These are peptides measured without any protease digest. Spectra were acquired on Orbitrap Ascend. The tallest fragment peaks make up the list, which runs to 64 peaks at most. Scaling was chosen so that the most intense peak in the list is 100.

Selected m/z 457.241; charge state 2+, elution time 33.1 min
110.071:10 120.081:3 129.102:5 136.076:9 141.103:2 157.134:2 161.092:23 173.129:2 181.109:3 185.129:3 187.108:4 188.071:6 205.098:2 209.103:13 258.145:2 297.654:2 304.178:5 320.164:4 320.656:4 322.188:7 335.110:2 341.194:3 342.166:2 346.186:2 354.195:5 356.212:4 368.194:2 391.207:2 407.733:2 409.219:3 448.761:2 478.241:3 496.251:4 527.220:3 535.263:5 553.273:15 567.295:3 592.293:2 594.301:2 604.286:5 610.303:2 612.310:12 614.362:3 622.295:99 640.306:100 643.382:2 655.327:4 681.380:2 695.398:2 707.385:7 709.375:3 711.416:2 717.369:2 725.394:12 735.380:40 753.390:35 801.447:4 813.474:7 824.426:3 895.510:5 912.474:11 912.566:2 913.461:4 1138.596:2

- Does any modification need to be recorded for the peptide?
  Modifications to report: none.

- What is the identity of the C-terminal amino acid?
  It is alanine (A).

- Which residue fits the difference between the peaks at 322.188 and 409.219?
  The separation is 87.031, consistent with serine (S) at residue mass 87.032.

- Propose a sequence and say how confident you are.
  HALSSGSIAA 0.99

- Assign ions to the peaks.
  * 110.071 = imm. H
* 157.134 = AL-28 internal
* 161.092 = y2
* 181.109 = a2
* 185.129 = AL internal
* 209.103 = b2
* 258.145 = GSI internal
* 304.178 = b3-18
* 320.656 = b7^2
* 322.188 = b3
* 368.194 = b8-18^2
* 391.207 = b4-18
* 409.219 = b4
* 478.241 = b5-18
* 496.251 = b5
* 535.263 = b6-18
* 553.273 = b6
* 592.293 = y7
* 612.310 = a7
* 622.295 = b7-18
* 640.306 = b7
* 725.394 = a8
* 735.380 = b8-18
* 753.390 = b8
* 824.426 = b9

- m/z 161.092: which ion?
  m/z 161.092 represents y2, namely the last 2 residues (AA), charge 1+.

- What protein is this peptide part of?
  Prostate androgen-regulated mucin-like protein 1 (PARM1, Q6UWI2), residues 252 to 261.

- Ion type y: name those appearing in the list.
  y2 and y7.